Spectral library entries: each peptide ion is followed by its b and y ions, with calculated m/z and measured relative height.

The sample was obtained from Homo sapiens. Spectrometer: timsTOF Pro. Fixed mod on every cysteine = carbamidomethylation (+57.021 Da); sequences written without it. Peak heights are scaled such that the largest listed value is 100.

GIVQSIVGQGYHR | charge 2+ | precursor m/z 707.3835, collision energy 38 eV
270.181 = 42% = b3
485.272 = 43% = b5
532.263 = 42% = y4
598.356 = 63% = b6
660.321 = 56% = y5
697.424 = 28% = b7
717.343 = 61% = y6
754.446 = 30% = b8
816.411 = 100% = y7
929.495 = 73% = y8
1016.527 = 74% = y9
1144.586 = 54% = y10
1243.654 = 42% = y11

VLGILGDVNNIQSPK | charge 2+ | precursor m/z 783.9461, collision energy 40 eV
213.160 = 46% = b2
270.181 = 52% = b3
331.198 = 46% = y3
383.265 = 63% = b4
459.256 = 44% = y4
496.349 = 54% = b5
668.398 = 37% = b7
686.383 = 28% = y6
767.466 = 29% = b8
800.426 = 54% = y7
881.509 = 48% = b9
899.495 = 39% = y8
995.552 = 12% = b10
1014.521 = 54% = y9
1071.543 = 100% = y10
1108.636 = 51% = b11
1184.627 = 40% = y11
1354.733 = 42% = y13

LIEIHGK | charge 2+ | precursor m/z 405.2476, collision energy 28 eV
204.134 = 16% = y2
227.175 = 5% = b2
341.193 = 25% = y3
356.218 = 24% = b3
454.277 = 25% = y4
583.320 = 100% = y5
696.404 = 44% = y6

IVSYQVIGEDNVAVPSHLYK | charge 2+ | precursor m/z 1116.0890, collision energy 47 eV
591.314 = 53% = b5
690.382 = 100% = b6
744.404 = 49% = y6
803.466 = 66% = b7
843.472 = 13% = y7
860.488 = 54% = b8
1317.668 = 50% = b12
1487.774 = 75% = b14
1541.796 = 38% = y14

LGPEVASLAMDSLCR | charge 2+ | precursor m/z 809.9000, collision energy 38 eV
397.208 = 79% = b4
448.234 = 58% = y3
496.277 = 64% = b5
535.266 = 100% = y4
654.346 = 38% = b7
781.333 = 54% = y6
838.467 = 48% = b9
852.370 = 41% = y7
965.454 = 44% = y8
1052.486 = 80% = y9
1123.523 = 77% = y10
1222.592 = 78% = y11

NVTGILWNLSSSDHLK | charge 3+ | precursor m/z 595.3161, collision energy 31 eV
315.166 = 62% = b3
372.188 = 80% = b4
397.256 = 56% = y3
500.757 = 89% = y9++
598.356 = 39% = b6
599.315 = 43% = y5
686.347 = 61% = y6
773.379 = 100% = y7
784.435 = 56% = b7
785.915 = 79% = y14++
886.463 = 61% = y8
898.478 = 51% = b8
1000.506 = 56% = y9
1186.585 = 50% = y10
1299.669 = 25% = y11